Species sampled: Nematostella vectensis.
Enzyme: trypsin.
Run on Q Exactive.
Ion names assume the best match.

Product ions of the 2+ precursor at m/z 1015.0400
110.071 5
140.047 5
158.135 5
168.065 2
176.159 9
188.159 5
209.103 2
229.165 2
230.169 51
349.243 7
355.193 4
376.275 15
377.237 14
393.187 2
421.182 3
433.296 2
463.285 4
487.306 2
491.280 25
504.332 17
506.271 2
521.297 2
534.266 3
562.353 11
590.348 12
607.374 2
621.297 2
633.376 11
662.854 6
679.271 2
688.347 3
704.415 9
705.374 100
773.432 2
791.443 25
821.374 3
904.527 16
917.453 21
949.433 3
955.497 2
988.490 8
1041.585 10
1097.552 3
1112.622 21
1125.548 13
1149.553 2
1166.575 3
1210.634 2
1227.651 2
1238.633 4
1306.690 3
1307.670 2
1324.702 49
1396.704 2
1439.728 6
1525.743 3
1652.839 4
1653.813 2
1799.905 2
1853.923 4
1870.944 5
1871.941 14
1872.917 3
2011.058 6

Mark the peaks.
110.07 (immonium H), 209.10 (int. AH), 230.17 (tag ion), 349.24 (a1), 376.28 (y1), 377.24 (b1), 421.18 (int. PDAH), 463.29 (a2), 487.31 (y2-17), 491.28 (b2), 504.33 (y2), 521.30 (y7^2+), 534.27 (int. PDAHL), 562.35 (a3), 590.35 (b3), 621.30 (int. PDAHLS), 633.38 (y3), 662.85 (y10^2+), 688.35 (b4-17), 704.42 (y4), 705.37 (b4), 773.43 (y5-18), 791.44 (y5), 904.53 (y6), 917.45 (b6), 988.49 (b7), 1041.59 (y7), 1097.55 (a8), 1112.62 (y8), 1125.55 (b8), 1210.63 (a9), 1227.65 (y9), 1238.63 (b9), 1306.69 (y10-18), 1324.70 (y10), 1396.70 (b11), 1439.73 (y11), 1525.74 (b12), 1652.84 (y13), 1653.81 (b13)

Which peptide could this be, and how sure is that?
(+229.16)-FNVDPDAHLSAEQK(+229.16)
Est. probability: 99%